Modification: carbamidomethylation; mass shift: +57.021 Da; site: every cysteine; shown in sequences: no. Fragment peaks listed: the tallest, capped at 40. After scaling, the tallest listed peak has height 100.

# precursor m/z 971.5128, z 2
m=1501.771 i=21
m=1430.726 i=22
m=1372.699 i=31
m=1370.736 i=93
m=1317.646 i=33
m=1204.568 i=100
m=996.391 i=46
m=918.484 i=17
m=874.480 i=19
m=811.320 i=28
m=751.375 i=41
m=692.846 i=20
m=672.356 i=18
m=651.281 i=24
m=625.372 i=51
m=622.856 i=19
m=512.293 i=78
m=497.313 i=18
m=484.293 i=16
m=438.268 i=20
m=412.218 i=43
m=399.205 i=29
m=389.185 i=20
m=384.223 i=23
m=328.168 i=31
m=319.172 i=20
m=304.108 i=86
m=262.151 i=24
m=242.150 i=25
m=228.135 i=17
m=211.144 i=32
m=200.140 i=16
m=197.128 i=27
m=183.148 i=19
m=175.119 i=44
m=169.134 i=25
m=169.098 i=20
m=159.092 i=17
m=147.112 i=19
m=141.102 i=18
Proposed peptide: IPVMALIGNDAGWTQISR
ID confidence: 90%
Elemental formula: C86H140N24O25S
Intensity explained: 42%
Protein match: 2-hydroxyacyl-CoA lyase 2 (ILVBL, A6QQT9)
Protein positions: 539-556
Protein's organism: Bos taurus
Observed mass: 1941.011 Da
Order not fixed by the main ion series: I1-P2, V3-M4, G8-D10, A11-I16
Identified fragments: 159.092 Imm-W, 175.119 y1, 183.148 a2, 211.144 b2, 262.151 y2, 328.168 internal PVM, 399.205 internal PVMA, 484.293 a5, 512.293 b5, 625.372 b6, 918.484 y8, 1204.568 y11, 1317.646 y12, 1430.726 y13, 1501.771 y14
Probably co-isolated: SPNIIFADADLDYAVEQAHQGVFFNQGQCCTAGSR/4 at m/z 972.44, with 319.172 y3, 412.218 b4, 811.320 y7, 996.391 y9

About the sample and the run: The sample comes from Bos taurus. Sample details: material: anterior pituitary; time: 21 weeks of age. Protein cleavage by trypsin. The instrument was Q Exactive HF, and the fragmentation method was HCD.